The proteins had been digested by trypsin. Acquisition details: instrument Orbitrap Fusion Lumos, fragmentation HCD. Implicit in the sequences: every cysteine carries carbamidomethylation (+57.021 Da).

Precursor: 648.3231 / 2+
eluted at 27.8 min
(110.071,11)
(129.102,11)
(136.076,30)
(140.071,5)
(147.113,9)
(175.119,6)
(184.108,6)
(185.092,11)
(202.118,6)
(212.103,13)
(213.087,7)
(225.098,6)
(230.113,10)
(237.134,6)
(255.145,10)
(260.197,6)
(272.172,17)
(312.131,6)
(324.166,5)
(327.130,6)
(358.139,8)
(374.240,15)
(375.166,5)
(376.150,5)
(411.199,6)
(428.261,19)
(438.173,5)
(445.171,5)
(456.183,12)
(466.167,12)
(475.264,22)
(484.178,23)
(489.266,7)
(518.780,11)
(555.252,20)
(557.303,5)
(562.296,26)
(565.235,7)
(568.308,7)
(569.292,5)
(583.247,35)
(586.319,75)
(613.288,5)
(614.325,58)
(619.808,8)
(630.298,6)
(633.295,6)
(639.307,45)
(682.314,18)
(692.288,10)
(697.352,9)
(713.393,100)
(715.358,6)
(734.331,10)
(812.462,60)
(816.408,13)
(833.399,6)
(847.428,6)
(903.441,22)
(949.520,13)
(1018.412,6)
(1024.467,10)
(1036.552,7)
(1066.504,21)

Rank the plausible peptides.
GDSSHVVGEGVPR
Probability correct: 99%

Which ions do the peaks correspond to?
110.07,immonium H
175.12,y1
225.10,int. SH
237.13,int. HV
255.15,y2-NH3
272.17,y2
312.13,int. SSH
324.17,int. SHV
411.20,int. SSHV
428.26,y4
456.18,a5
466.17,b5-H2O
475.26,y9++
484.18,b5
518.78,y10++
555.25,a6
557.30,y5
562.30,y11++
565.24,b6-H2O
583.25,b6
614.33,y6
619.81,y12++
682.31,b7
713.39,y7
812.46,y8
949.52,y9
1024.47,b11
1036.55,y10

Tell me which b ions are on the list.
b5, b6, b7 and b11.

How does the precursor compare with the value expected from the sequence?
Theoretical m/z 648.3206; mass error +3.9 ppm.

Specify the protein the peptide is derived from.
Biogenesis of lysosome-related organelles complex 1 subunit 4 (Bloc1s4, Q8VED2), residues 107 to 119.

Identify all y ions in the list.
y1, y2, y4, y5, y6, y7, y8, y9, y10, y11 and y12.